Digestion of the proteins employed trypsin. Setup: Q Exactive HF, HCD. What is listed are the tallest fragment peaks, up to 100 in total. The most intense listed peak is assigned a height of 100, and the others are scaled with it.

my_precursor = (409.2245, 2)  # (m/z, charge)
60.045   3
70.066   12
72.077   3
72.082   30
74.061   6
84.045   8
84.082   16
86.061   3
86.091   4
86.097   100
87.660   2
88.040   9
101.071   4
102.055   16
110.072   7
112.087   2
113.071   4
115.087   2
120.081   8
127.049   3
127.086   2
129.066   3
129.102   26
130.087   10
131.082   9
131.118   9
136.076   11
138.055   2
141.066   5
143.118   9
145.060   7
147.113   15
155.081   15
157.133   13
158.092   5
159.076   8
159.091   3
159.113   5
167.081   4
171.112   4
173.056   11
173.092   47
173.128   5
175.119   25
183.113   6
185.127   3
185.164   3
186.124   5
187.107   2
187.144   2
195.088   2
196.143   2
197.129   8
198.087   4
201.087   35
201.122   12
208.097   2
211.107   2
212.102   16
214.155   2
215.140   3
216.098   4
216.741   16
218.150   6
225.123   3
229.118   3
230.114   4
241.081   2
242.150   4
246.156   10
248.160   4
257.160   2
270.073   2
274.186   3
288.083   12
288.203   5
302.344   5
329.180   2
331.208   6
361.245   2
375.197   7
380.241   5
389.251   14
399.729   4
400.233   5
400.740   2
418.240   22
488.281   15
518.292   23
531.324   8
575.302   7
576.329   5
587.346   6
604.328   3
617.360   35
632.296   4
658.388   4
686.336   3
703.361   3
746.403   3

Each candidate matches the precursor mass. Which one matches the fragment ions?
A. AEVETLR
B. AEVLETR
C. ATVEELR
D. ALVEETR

Result: A, AEVETLR.

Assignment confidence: near certain
Fragment matches:
| m/z | ion |
|---|---|
| 72.082 | Imm-V |
| 74.061 | Imm-T |
| 84.045 | Imm-E-H2O |
| 86.097 | Imm-L/I |
| 102.055 | Imm-E |
| 112.087 | Imm-R-NH3 |
| 158.092 | y1-NH3 |
| 173.092 | a2 |
| 175.119 | y1 |
| 201.087 | b2 |
| 288.203 | y2 |
| 389.251 | y3 |
| 518.292 | y4 |
| 617.360 | y5 |
| 746.403 | y6 |
Probable co-eluting peptide: GTAVIEAR, charge 2, m/z 408.73; its peaks: b2 159.076, b3 230.114, y2 246.156, b4 329.180, y3 375.197, y4 488.281, y6 658.388